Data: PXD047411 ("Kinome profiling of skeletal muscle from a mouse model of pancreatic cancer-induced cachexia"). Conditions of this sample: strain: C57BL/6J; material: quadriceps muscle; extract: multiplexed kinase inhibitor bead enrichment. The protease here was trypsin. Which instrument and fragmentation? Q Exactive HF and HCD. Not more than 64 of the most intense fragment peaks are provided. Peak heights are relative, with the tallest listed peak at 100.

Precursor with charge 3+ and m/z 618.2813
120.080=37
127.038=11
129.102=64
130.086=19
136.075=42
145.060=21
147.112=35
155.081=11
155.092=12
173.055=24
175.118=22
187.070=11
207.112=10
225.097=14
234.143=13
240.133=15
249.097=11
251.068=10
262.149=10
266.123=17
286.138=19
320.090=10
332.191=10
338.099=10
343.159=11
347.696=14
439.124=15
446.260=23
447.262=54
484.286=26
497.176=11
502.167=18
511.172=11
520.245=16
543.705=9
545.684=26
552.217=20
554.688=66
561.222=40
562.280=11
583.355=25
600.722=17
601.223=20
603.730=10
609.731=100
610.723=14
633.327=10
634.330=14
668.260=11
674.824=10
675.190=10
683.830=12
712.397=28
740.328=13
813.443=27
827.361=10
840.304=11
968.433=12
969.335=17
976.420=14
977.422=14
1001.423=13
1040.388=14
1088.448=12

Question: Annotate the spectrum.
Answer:
147.112 → y1
484.286 → y4
583.355 → y5
712.397 → y6
813.443 → y7
683.830 → y12 2+
173.055 → b2
840.304 → b8
1040.388 → b10
129.102 → y1-H2O
130.086 → y1-NH3
347.696 → y6-H2O 2+
674.824 → y12-H2O 2+
145.060 → a2

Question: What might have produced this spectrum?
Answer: DGEGQHSEEATEVSHIK 99%

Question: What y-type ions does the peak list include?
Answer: y1, y4, y5, y6, y7 and y12.

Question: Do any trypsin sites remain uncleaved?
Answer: No.

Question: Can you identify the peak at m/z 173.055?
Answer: The ion observed at m/z 173.055 is b2. It represents the first 2 residues (DG), charge 1+.

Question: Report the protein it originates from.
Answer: Actin-binding Rho-activating protein (Abra, Q8BUZ1), residues 83 to 99.